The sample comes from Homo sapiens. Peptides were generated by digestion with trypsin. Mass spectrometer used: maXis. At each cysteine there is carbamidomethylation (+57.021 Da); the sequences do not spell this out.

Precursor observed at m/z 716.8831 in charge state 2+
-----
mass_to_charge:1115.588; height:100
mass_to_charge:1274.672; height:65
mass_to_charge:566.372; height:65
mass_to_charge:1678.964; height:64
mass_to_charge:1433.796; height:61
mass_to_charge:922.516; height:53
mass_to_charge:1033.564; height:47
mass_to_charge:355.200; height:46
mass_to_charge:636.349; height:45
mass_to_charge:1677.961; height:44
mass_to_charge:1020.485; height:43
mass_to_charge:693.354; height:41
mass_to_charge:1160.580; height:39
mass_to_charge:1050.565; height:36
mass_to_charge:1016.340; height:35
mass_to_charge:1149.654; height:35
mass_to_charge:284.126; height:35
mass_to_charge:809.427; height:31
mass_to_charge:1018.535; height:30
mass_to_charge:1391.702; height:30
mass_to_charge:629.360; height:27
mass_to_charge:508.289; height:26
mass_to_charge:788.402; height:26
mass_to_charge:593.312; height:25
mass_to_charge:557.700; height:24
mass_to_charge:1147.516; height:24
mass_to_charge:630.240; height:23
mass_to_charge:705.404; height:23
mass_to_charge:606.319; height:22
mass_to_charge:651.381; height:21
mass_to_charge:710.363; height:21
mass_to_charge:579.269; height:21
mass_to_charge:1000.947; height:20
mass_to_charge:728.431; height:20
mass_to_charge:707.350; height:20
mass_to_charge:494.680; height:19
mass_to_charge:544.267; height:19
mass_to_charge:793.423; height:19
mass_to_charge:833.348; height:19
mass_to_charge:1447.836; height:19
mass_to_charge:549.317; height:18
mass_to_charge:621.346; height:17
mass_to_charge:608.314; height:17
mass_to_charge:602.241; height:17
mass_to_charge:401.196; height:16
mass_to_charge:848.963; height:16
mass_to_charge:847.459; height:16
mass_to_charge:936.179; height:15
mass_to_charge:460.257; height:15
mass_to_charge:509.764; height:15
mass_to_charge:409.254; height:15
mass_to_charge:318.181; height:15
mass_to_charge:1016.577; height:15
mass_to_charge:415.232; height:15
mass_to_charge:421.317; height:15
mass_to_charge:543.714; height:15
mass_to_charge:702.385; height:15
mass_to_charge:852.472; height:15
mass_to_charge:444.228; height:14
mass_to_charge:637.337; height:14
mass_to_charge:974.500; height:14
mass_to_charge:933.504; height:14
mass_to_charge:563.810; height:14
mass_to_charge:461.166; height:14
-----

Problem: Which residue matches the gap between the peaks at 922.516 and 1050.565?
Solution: gap=128.049; residue=glutamine (Q); residue mass=128.059

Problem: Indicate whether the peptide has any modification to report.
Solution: None to report.

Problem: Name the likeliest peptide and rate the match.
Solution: GPEVQLVAHSPWL [confident]

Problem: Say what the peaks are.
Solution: 284.13: b3+ | 318.18: y2+ | 415.23: y3+ | 509.76: b10++ | 606.32: b6-H2O+ | 705.40: b7-H2O+ | 710.36: y6+ | 809.43: y7+ | 922.52: y8+ | 1018.54: b10+ | 1033.56: y9-NH3+ | 1050.57: y9+ | 1115.59: b11+ | 1149.65: y10+